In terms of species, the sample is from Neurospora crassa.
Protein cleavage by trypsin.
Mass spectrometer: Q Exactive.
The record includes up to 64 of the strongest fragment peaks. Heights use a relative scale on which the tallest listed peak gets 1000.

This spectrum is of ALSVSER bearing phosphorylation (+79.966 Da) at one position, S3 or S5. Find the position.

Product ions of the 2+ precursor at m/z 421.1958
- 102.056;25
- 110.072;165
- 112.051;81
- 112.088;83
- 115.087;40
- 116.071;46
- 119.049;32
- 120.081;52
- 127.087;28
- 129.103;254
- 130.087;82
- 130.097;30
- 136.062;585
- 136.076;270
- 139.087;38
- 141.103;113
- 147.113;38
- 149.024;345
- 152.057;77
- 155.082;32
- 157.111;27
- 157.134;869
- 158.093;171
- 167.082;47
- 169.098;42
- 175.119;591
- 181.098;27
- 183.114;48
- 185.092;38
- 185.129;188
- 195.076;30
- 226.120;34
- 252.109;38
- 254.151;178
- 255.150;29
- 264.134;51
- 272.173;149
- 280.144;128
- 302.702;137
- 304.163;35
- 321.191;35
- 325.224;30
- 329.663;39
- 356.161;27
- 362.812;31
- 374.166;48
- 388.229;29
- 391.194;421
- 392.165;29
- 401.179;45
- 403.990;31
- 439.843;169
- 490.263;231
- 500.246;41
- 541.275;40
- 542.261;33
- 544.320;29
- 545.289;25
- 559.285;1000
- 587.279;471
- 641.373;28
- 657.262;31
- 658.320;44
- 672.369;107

It is on S3, making the peptide ALS[+79.9663]VSER. y3 at 391.194 and y4 at 490.263 can be matched with the modification on S3, but not with it on S5.

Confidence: 99%
Fragment ions: 559.285 (y5-H3PO4) | 157.134 (a2) | 175.119 (y1) | 391.194 (y3) | 490.263 (y4) | 185.129 (b2) | 254.151 (b3-H3PO4) | 158.093 (y1-NH3) | 280.144 (y5-H3PO4++) | 672.369 (y6-H3PO4) | 112.088 (imm(R-NH3)) | 374.166 (y3-NH3) | 304.163 (y2) | 657.262 (y5) | 102.056 (imm(E))